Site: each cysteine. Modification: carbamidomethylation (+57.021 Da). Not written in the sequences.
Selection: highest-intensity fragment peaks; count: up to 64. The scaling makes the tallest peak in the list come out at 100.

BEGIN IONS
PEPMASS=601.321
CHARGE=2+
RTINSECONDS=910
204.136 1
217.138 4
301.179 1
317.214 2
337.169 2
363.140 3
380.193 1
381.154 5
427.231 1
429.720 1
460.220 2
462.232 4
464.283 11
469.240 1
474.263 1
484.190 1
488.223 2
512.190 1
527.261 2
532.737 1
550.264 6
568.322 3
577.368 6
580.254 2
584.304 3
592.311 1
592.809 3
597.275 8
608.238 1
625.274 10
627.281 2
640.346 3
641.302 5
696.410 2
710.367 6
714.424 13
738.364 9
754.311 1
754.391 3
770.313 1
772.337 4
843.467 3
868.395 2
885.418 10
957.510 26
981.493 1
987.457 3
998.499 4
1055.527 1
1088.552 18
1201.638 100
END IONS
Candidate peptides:
1. LMNEHIFIGK (confidence 0.99)
Elemental formula: C55H88N14O14S
Backbone bonds with an ion: 9 of 9
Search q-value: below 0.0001
Protein: Alpha/beta hydrolase (Amuc_0194, B2UM89)
Taxon: Akkermansia muciniphila
Precursor neutral mass: 1200.627 Da
Annotation: 204.136: y2, 217.138: a2, 317.214: y3, 380.193: internal-EHI, 460.220: a4, 464.283: y4, 488.223: b4, 512.190: internal-MNEH, 527.261: internal-EHIF, 577.368: y5, 592.311: parent-H2O(2+), 592.809: parent-NH3(2+), 597.275: a5, 608.238: b5-NH3, 625.274: b5, 710.367: a6, 714.424: y6, 738.364: b6, 843.467: y7, 868.395: b7-NH3, 885.418: b7, 957.510: y8, 981.493: b8-NH3, 998.499: b8, 1055.527: b9, 1088.552: y9, 1201.638: parent

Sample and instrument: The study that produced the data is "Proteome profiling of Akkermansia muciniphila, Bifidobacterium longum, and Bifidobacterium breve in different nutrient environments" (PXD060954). The sample was taken from Akkermansia muciniphila ATCC BAA-835. The sample: strain: ATCC BAA-835; treatment: monoculture; medium: BHI base medium; material: cell pellet; time: 24 h. Cleaved with trypsin. Instrument for these spectra: timsTOF Pro.